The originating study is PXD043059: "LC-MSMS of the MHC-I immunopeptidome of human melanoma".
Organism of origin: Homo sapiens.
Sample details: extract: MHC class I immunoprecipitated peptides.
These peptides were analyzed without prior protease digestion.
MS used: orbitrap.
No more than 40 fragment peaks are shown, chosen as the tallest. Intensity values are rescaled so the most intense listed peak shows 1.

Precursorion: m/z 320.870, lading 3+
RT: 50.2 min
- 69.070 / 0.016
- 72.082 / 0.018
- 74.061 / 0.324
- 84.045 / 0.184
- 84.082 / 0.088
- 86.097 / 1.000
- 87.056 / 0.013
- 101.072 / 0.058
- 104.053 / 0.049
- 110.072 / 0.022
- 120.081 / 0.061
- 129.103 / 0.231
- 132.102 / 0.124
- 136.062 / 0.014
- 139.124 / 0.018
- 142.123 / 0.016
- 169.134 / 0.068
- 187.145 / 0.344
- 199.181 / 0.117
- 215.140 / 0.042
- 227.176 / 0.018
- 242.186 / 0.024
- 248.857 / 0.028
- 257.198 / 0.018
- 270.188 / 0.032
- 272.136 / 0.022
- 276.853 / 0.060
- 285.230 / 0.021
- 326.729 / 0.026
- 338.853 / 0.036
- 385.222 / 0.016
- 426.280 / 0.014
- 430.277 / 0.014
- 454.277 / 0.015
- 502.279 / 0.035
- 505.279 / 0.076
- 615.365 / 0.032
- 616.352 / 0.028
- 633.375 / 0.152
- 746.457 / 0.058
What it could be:
  TLLKKNML 99%
Monoisotopic mass: 959.5838 Da; Bond coverage: 5 of 7; Protein: Cleavage stimulation factor subunit 3 (CSTF3, Q12996); Measured neutral mass: 959.588 Da
Fragment assignments: y1 132.102, y4 505.279, y5 633.375, y6 746.457, y7^2 430.277, b2 215.140, y5-NH3 616.352, a1 74.061, a2 187.145, internal LL-CO 199.181, internal LL 227.176, internal LK 242.186, internal KK 257.198, internal KKNM 502.279, imm K-NH3 84.082, imm L/I 86.097, imm N 87.056, imm M 104.053